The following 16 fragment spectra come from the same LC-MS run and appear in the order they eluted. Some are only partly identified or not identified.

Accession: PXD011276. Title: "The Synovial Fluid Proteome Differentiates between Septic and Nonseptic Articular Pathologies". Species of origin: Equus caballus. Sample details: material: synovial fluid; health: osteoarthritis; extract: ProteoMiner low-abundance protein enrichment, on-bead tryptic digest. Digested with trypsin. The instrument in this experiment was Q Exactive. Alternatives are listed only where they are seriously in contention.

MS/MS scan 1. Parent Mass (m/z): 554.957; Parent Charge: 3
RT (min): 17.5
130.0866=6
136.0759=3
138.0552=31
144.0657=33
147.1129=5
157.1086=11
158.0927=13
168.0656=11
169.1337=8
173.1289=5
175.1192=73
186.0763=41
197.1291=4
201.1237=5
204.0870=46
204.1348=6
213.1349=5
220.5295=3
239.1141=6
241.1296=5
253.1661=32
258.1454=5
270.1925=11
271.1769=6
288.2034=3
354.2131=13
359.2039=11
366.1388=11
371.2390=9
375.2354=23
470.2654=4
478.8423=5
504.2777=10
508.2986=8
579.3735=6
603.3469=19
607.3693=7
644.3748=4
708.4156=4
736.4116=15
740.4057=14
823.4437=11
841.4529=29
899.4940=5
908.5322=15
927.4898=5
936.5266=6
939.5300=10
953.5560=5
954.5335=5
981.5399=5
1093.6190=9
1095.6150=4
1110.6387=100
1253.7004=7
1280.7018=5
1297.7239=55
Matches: none found

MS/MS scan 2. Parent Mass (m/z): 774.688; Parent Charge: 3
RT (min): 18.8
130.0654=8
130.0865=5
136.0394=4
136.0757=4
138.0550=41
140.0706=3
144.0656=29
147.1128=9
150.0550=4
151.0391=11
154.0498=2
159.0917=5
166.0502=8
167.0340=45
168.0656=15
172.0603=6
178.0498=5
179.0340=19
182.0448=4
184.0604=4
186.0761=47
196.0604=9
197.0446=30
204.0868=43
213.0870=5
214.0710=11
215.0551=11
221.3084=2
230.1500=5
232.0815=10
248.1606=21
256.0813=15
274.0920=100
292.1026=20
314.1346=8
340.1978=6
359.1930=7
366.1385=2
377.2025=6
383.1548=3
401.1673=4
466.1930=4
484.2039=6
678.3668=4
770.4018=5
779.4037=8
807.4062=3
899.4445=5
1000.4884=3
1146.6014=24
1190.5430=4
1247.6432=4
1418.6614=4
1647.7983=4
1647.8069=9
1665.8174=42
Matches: {"ETTSTPNKETTVETK with O-linked sugar of composition HexNAc1Hex1NeuAc1 (+656.228 Da); the site is not settled": "90%"}
Peak identities: 147.1128 = y1 +K, 248.1606 = y2 +T, 377.2025 = y3 +E, 678.3668 = y6 +TTV, 807.4062 = y7 +E, 1146.6014 = y10 +PNK, 1247.6432 = y11 +T, 1190.5430 = b11, 1418.6614 = b13 +VE, 130.0865 = y1-17, 230.1500 = y2-18, 359.1930 = y3-18, 213.0870 = b2-18, 314.1346 = b3-18, 401.1673 = b4-18, 138.0550 = HexNAc fragment, 144.0656 = HexNAc fragment, 168.0656 = HexNAc-2H2O, 186.0761 = HexNAc-H2O, 204.0868 = HexNAc, 274.0920 = NeuAc-H2O, 292.1026 = NeuAc, 366.1385 = HexHexNAc, 1665.8174 = Y0, 340.1978 = internal-PNK

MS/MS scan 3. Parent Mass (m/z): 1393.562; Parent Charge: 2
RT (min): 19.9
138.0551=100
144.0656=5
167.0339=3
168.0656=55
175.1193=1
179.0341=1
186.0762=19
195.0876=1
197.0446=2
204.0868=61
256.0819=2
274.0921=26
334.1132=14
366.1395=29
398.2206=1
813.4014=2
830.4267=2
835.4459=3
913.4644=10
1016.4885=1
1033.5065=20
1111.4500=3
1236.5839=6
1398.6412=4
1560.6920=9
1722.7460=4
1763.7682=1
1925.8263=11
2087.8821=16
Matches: {"GHVNFTR, glycosylated (about 1955 Da of glycan, composition uncertain), taking the precursor as the M+1 isotope peak": "90%"}
Peak identities: 175.1193 = y1 +R, 195.0876 = b2 +GH, 138.0551 = HexNAc fragment, 144.0656 = HexNAc fragment, 168.0656 = HexNAc-2H2O, 186.0762 = HexNAc-H2O, 204.0868 = HexNAc, 274.0921 = NeuAc-H2O, 366.1395 = HexHexNAc, 830.4267 = Y0, 1033.5065 = Y1, 1236.5839 = Y2, 1398.6412 = Y3, 1560.6920 = Y4, 1722.7460 = Y5

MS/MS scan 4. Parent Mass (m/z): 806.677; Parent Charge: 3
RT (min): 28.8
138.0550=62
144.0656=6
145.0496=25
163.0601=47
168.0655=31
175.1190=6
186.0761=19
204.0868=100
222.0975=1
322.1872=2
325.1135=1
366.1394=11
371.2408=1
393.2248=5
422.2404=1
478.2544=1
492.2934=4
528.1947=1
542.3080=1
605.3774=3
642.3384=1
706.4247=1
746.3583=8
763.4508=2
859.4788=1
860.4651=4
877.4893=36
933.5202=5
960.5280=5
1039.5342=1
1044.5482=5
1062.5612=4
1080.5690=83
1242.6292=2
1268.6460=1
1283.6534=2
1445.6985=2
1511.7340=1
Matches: {"N[+1540.5285]GTLVAFR": "90%"}
Protein's organism: Equus caballus
Peak identities: 175.1190 = y1 +R, 322.1872 = y2 +F, 393.2248 = y3 +A, 492.2934 = y4 +V, 605.3774 = y5 +L, 706.4247 = y6 +T, 763.4508 = y7 +G, 138.0550 = HexNAc fragment, 144.0656 = HexNAc fragment, 168.0655 = HexNAc-2H2O, 186.0761 = HexNAc-H2O, 204.0868 = HexNAc, 366.1394 = HexHexNAc, 528.1947 = Hex2HexNAc, 877.4893 = Y0, 1080.5690 = Y1, 1283.6534 = Y2, 1445.6985 = Y3

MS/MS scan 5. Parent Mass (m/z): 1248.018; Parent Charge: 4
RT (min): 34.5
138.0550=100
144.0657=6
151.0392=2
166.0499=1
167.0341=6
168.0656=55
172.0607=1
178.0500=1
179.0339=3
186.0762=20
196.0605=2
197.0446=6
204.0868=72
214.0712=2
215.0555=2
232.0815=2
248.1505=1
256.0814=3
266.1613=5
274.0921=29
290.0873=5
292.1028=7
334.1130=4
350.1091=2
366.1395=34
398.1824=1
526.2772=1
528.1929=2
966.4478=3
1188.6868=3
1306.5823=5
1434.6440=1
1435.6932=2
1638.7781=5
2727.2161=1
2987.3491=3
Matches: no peptide assigned

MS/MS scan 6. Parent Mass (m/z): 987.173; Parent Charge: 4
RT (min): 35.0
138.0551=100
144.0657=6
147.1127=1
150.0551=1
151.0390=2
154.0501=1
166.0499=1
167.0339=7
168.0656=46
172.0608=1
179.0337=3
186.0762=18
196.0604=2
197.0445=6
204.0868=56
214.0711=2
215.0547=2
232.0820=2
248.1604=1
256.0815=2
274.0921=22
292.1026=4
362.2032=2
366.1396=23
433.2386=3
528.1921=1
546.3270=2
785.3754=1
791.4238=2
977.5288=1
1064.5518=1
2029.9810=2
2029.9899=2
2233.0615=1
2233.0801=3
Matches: {"VKDFN[+1913.6770]C[+57.0215]TTSSVSSALANTK at M+2": "90%"}
Protein's organism: Equus caballus
Peak identities: 147.1127 = y1 +K, 248.1604 = y2 +T, 362.2032 = y3 +N, 433.2386 = y4 +A, 546.3270 = y5 +L, 791.4238 = y8 +SSA, 977.5288 = y10 +SV, 1064.5518 = y11 +S, 138.0551 = HexNAc fragment, 144.0657 = HexNAc fragment, 168.0656 = HexNAc-2H2O, 186.0762 = HexNAc-H2O, 204.0868 = HexNAc, 274.0921 = NeuAc-H2O, 292.1026 = NeuAc, 366.1396 = HexHexNAc, 528.1921 = Hex2HexNAc, 2029.9899 = Y0, 2233.0615 = Y1

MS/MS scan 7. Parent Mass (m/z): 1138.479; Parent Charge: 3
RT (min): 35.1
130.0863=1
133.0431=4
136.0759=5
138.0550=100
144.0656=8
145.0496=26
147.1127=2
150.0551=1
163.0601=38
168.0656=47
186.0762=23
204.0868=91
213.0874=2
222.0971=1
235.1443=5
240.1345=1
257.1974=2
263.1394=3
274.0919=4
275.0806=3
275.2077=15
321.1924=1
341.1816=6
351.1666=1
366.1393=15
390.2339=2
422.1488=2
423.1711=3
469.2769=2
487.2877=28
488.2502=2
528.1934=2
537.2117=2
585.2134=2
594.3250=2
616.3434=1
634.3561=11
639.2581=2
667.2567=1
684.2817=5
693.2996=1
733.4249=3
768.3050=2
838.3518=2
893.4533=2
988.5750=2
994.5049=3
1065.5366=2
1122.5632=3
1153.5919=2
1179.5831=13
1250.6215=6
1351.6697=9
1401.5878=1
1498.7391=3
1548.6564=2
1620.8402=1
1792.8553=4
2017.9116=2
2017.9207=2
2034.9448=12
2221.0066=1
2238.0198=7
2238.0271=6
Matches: {"VYC[+57.0215]N[+1378.4757]FTAGGATC[+57.0215]VFPDKK": "90%"}
Protein's organism: Equus caballus
Peak identities: 147.1127 = y1 +K, 275.2077 = y2 +K, 390.2339 = y3 +D, 487.2877 = y4 +P, 634.3561 = y5 +F, 733.4249 = y6 +V, 893.4533 = y7 +C[+57.0215], 994.5049 = y8 +T, 1065.5366 = y9 +A, 1122.5632 = y10 +G, 1179.5831 = y11 +G, 1250.6215 = y12 +A, 1351.6697 = y13 +T, 1498.7391 = y14 +F, 263.1394 = b2 +VY, 423.1711 = b3 +C[+57.0215], 537.2117 = b4 +N, 684.2817 = b5 +F, 1401.5878 = b13, 1548.6564 = b14 +F, 130.0863 = y1-17, 257.1974 = y2-18, 469.2769 = y4-18, 616.3434 = y5-18, 667.2567 = b5-17, 768.3050 = b6-17, 838.3518 = b7-18, 235.1443 = a2, 138.0550 = HexNAc fragment, 144.0656 = HexNAc fragment, 168.0656 = HexNAc-2H2O, 186.0762 = HexNAc-H2O, 204.0868 = HexNAc, 366.1393 = HexHexNAc, 528.1934 = Hex2HexNAc, 2034.9448 = Y0, 2238.0198 = Y1, 213.0874 = internal-PD, 275.0806 = internal-C[+57.0215]N, 341.1816 = internal-PDK, 422.1488 = internal-C[+57.0215]NF, 488.2502 = internal-FPDK, 585.2134 = internal-YC[+57.0215]NF, 133.0431 = imm(C(cam)), 136.0759 = imm(Y)

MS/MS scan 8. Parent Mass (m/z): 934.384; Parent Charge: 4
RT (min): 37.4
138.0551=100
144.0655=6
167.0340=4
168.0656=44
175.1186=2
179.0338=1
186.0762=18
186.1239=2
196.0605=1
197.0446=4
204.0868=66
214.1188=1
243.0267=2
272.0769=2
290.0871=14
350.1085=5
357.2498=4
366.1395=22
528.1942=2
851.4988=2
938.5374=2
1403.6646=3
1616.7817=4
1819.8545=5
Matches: {"NVSSMC[+57.0215]SPNSPVPIK, glycosylated (about 2117 Da of glycan, composition uncertain), taking the precursor as the M+1 isotope peak": "90%"}
Peak identities: 357.2498 = y3 +PIK, 851.4988 = y8, 938.5374 = y9 +S, 1403.6646 = y13, 214.1188 = b2 +NV, 186.1239 = a2, 138.0551 = HexNAc fragment, 144.0655 = HexNAc fragment, 168.0656 = HexNAc-2H2O, 186.0762 = HexNAc-H2O, 204.0868 = HexNAc, 366.1395 = HexHexNAc, 528.1942 = Hex2HexNAc, 1616.7817 = Y0, 1819.8545 = Y1

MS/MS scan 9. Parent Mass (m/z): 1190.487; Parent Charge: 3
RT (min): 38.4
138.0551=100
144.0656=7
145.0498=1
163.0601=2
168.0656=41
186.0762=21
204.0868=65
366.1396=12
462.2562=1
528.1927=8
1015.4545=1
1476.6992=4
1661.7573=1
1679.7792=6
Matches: not identified

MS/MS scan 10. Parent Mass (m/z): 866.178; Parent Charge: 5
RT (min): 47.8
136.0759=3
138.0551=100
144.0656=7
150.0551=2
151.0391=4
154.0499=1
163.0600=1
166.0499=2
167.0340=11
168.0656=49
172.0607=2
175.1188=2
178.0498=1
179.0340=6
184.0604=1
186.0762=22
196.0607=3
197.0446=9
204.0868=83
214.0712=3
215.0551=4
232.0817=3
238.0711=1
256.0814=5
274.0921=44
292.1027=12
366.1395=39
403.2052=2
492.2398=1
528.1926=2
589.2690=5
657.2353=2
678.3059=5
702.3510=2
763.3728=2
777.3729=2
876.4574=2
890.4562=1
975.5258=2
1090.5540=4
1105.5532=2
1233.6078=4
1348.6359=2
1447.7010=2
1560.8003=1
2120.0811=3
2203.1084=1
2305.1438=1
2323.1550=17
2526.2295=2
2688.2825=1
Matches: {"YKGTAGNALVDGASQLVGEN[+2204.7724]R at M+2": "90%"}
Protein's organism: Equus caballus
Peak identities: 175.1188 = y1 +R, 763.3728 = b8, 876.4574 = b9 +L, 975.5258 = b10 +V, 1090.5540 = b11 +D, 138.0551 = HexNAc fragment, 144.0656 = HexNAc fragment, 168.0656 = HexNAc-2H2O, 186.0762 = HexNAc-H2O, 204.0868 = HexNAc, 274.0921 = NeuAc-H2O, 292.1027 = NeuAc, 366.1395 = HexHexNAc, 528.1926 = Hex2HexNAc, 657.2353 = HexHexNAcNeuAc, 2120.0811 = Y0, 2323.1550 = Y1, 2526.2295 = Y2, 2688.2825 = Y3, 136.0759 = imm(Y)

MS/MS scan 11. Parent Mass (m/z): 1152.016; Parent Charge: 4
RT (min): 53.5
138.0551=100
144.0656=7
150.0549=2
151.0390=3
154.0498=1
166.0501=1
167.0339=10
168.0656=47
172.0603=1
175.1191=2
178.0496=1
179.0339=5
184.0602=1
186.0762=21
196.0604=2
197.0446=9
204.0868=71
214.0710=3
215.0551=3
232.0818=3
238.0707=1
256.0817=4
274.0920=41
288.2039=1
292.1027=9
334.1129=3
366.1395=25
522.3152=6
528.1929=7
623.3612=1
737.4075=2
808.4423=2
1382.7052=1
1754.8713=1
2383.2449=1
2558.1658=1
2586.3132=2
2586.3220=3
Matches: {"LGLSFNSISAVDNGSLANTPHLR with an N-glycan of about 2222 Da, composition not settled": "90%"}
Peak identities: 175.1191 = y1 +R, 288.2039 = y2 +L, 522.3152 = y4 +PH, 623.3612 = y5 +T, 737.4075 = y6 +N, 808.4423 = y7 +A, 138.0551 = HexNAc fragment, 144.0656 = HexNAc fragment, 168.0656 = HexNAc-2H2O, 186.0762 = HexNAc-H2O, 204.0868 = HexNAc, 274.0920 = NeuAc-H2O, 292.1027 = NeuAc, 366.1395 = HexHexNAc, 528.1929 = Hex2HexNAc, 2383.2449 = Y0, 2586.3132 = Y1

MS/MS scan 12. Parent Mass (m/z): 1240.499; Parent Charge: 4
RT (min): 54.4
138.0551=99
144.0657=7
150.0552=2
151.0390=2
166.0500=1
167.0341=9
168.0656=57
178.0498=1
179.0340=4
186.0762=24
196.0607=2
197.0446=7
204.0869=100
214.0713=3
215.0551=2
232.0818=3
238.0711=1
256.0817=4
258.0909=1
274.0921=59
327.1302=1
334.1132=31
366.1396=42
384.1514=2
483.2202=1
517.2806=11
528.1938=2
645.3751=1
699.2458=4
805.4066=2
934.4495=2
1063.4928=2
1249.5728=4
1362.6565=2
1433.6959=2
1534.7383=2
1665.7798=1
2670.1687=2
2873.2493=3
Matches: {"ESQGVC[+57.0215]NETMTALWEEC[+57.0215]KPC[+57.0215]LK plus an N-glycan near 2288 Da; its composition is open, taking the precursor as the M+1 isotope peak": "90%"}
Peak identities: 517.2806 = y4, 645.3751 = y5 +K, 805.4066 = y6 +C[+57.0215], 934.4495 = y7 +E, 1063.4928 = y8 +E, 1249.5728 = y9 +W, 1362.6565 = y10 +L, 1433.6959 = y11 +A, 1534.7383 = y12 +T, 1665.7798 = y13 +M, 327.1302 = b3-18, 384.1514 = b4-18, 483.2202 = b5-18, 138.0551 = HexNAc fragment, 144.0657 = HexNAc fragment, 168.0656 = HexNAc-2H2O, 186.0762 = HexNAc-H2O, 204.0869 = HexNAc, 274.0921 = NeuAc-H2O, 366.1396 = HexHexNAc, 528.1938 = Hex2HexNAc, 2670.1687 = Y0, 2873.2493 = Y1, 258.0909 = internal-PC[+57.0215]

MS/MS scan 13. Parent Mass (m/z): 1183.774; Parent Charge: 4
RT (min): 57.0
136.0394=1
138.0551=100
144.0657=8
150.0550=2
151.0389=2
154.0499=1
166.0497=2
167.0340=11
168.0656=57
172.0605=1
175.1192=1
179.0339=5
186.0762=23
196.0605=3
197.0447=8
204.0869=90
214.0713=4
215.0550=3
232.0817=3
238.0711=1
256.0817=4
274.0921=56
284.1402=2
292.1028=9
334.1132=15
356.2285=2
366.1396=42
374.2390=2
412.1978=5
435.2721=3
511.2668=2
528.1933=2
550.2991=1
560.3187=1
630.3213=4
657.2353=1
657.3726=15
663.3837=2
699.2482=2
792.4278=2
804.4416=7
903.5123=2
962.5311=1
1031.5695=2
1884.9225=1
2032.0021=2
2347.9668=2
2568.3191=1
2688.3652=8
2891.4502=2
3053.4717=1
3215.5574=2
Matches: {"SESVARPPN[+2245.7990]STQSLQVFPWQVK at M+1": "90%"}
Protein's organism: Equus caballus
Peak identities: 374.2390 = y3 +QVK, 560.3187 = y4 +W, 657.3726 = y5 +P, 804.4416 = y6 +F, 903.5123 = y7 +V, 1031.5695 = y8 +Q, 630.3213 = b6, 356.2285 = y3-18, 138.0551 = HexNAc fragment, 144.0657 = HexNAc fragment, 168.0656 = HexNAc-2H2O, 186.0762 = HexNAc-H2O, 204.0869 = HexNAc, 274.0921 = NeuAc-H2O, 292.1028 = NeuAc, 366.1396 = HexHexNAc, 528.1933 = Hex2HexNAc, 657.2353 = HexHexNAcNeuAc, 2688.3652 = Y1, 2891.4502 = Y2, 3215.5574 = Y4, 284.1402 = internal-PW, 412.1978 = internal-PWQ, 511.2668 = internal-PWQV

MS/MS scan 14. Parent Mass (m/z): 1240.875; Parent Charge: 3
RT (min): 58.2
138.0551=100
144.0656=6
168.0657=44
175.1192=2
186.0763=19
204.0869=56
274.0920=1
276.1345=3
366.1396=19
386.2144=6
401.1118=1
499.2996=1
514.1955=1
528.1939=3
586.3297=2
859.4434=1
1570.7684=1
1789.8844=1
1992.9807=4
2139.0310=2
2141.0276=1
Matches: {"GAFFPLAEAN[+1930.6923]WSLPNR": "90%"}
Protein's organism: Equus caballus
Peak identities: 175.1192 = y1 +R, 386.2144 = y3 +PN, 499.2996 = y4 +L, 586.3297 = y5 +S, 276.1345 = b3 +GAF, 138.0551 = HexNAc fragment, 144.0656 = HexNAc fragment, 168.0657 = HexNAc-2H2O, 186.0763 = HexNAc-H2O, 204.0869 = HexNAc, 366.1396 = HexHexNAc, 528.1939 = Hex2HexNAc, 1992.9807 = Y1, 2139.0310 = Y1+Fuc

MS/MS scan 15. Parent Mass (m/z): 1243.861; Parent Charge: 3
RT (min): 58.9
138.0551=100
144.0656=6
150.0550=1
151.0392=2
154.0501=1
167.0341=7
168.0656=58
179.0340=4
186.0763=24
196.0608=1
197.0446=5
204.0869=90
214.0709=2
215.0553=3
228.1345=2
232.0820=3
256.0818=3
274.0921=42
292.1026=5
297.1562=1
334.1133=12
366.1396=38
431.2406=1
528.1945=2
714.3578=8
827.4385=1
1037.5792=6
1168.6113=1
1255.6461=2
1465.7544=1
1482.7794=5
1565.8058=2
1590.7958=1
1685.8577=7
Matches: {"N[+2245.7990]LSMPLLPADFHK at M+1": "90%"}
Protein's organism: Equus caballus
Peak identities: 431.2406 = y3 +FHK, 714.3578 = y6 +PAD, 827.4385 = y7 +L, 1037.5792 = y9 +PL, 1168.6113 = y10 +M, 1255.6461 = y11 +S, 228.1345 = b2 +NL, 297.1562 = b3-18, 138.0551 = HexNAc fragment, 144.0656 = HexNAc fragment, 168.0656 = HexNAc-2H2O, 186.0763 = HexNAc-H2O, 204.0869 = HexNAc, 274.0921 = NeuAc-H2O, 292.1026 = NeuAc, 366.1396 = HexHexNAc, 528.1945 = Hex2HexNAc, 1482.7794 = Y0, 1685.8577 = Y1

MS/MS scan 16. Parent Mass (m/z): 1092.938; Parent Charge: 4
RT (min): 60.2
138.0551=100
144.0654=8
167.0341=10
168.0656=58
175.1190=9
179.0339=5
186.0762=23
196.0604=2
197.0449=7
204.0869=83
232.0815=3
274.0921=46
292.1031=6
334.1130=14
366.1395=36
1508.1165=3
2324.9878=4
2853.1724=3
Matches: none found